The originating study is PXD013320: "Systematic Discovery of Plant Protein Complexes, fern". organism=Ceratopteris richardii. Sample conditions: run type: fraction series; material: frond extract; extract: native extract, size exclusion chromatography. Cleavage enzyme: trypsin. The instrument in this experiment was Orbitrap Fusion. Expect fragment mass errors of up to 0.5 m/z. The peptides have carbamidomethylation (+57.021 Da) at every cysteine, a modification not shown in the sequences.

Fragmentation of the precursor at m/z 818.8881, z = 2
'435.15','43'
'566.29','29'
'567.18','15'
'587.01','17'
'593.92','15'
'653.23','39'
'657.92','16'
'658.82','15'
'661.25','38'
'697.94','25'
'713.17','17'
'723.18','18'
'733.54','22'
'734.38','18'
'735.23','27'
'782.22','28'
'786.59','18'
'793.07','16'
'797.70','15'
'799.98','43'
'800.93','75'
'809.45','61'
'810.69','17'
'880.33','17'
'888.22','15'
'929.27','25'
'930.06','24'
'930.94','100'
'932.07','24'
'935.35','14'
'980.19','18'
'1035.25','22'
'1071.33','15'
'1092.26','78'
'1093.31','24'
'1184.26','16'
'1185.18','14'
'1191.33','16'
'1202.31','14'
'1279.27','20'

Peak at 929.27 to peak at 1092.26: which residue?
The residue mass of tyrosine (Y) is 163.06, which matches the gap of 162.99.

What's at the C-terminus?
Arginine, i.e. R.

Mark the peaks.
435.15 y(3)+ +PYR
566.29 y(4)+ +M
653.23 y(5)+ +S
782.22 y(6)+ +E
929.27 y(7)+ +F
1092.26 y(8)+ +Y
1191.33 y(9)+ +V
1071.33 b(10)+
1202.31 b(11)+ +M
809.45 parent-H2O++
567.18 y(4)+ iso1
1093.31 y(8)+ iso1

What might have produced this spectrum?
* VSATSVYFESMPYR [0.99]

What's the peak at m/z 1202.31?
For m/z 1202.31, the assignment is b(11)+: the first 11 residues (VSATSVYFESM), charge 1+.

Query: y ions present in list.
y3, y4, y5, y6, y7, y8 and y9.

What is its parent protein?
Serine hydroxymethyltransferase (KP509_03G092000, A0A8T2VDI4), residues 199 to 212.